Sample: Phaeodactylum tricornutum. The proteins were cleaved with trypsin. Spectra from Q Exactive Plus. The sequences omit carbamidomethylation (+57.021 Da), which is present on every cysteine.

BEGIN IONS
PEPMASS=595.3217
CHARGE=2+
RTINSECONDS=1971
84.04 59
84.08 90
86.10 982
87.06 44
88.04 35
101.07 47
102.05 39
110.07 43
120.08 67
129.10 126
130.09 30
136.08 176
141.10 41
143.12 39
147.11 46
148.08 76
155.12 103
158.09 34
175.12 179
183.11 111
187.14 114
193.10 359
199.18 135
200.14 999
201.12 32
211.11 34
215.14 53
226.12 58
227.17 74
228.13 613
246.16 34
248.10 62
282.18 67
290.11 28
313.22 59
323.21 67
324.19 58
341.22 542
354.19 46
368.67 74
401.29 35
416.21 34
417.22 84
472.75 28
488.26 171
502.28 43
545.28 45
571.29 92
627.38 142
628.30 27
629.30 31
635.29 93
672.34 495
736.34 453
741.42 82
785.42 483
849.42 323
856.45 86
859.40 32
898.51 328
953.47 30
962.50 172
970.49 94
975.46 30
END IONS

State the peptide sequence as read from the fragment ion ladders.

For precursor m/z 595.3217 and charge 2+: neutral mass 1188.629 Da.

Reading from the C-terminal end, the y series starts at water plus a proton (19.018):
y1 175.12: +156.10 = R
y2 246.16: +71.04 = A
y4 417.22: +171.06 = a mass that would fit G + N
y5 488.26: +71.04 = A
y6 635.29: +147.03 = M(+15.99)
y7 736.34: +101.05 = T
y8 849.42: +113.08 = L/I
y9 962.50: +113.08 = L/I
Difference between MH+ and the last y ion: 227.14 = a mass that would fit A + R, or L/I + N, or Q + V

In the b series, reading runs from the N-terminus and begins at a proton (1.007):
b2 228.13: +227.12 = a mass that would fit A + R, or L/I + N, or Q + V
b3 341.22: +113.09 = L/I

Together the steps give <227.12>LLTM(ox)A<171.06>AR, with each open stretch written as its mass. Any L could be I.

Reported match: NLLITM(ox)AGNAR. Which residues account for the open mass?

227.12: NL, 227.127 by calculation
171.06: GN, 171.064 by calculation
Its calculated mass is 1188.628 Da, and the precursor gives 1188.629.

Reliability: 99%
Explained peaks: y1 (175.12); y2 (246.16); y4 (417.22); y5 (488.26); y6 (635.29); y7 (736.34); y7++ (368.67); y8 (849.42); y9 (962.50); b2 (228.13); b3 (341.22); y1-NH3 (158.09); y6-CH4SO (571.29); y7-CH4SO (672.34); y8-CH4SO (785.42); y8-H2O++ (416.21); y9-CH4SO (898.51); y9-H2O++ (472.75); b2-NH3 (211.11); b3-H2O (323.21); b3-NH3 (324.19); a1 (87.06); a2 (200.14); a3 (313.22); internal IT-CO (187.14); internal LL-CO (199.18); internal IT (215.14); internal LL (227.17); imm L/I (86.10)